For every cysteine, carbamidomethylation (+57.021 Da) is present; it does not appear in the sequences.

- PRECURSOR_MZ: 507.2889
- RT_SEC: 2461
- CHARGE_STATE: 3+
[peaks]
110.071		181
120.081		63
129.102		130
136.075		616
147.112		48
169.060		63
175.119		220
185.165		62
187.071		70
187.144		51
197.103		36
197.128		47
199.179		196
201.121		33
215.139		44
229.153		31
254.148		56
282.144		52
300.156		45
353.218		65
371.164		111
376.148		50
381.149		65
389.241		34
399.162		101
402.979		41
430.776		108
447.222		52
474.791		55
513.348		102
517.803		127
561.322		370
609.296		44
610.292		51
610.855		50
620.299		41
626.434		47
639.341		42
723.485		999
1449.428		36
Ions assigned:
175.119 → y1
513.348 → y4
626.434 → y5
723.485 → y6
430.776 → y7^2
517.803 → y9^2
561.322 → y10^2
610.855 → y11^2
187.071 → b2
300.156 → b3
169.060 → b2-H2O
282.144 → b3-H2O
399.162 → int. SSSH
110.071 → imm(H)
Possible peptides:
1. EGLVSSSHPLPLKR | secure
Modifications: none
Matched intensity: 55%
Backbone bonds with an ion: 9 of 13
Source protein: Ubiquitin carboxyl-terminal hydrolase 38 (USP38, Q8NB14)
Position in protein: 6-19
Precursor neutral mass: 1518.845 Da
Residues whose order the peaks leave open: E1-G2, P11-K13

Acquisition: The specimen is from Homo sapiens. Fragmentation = HCD.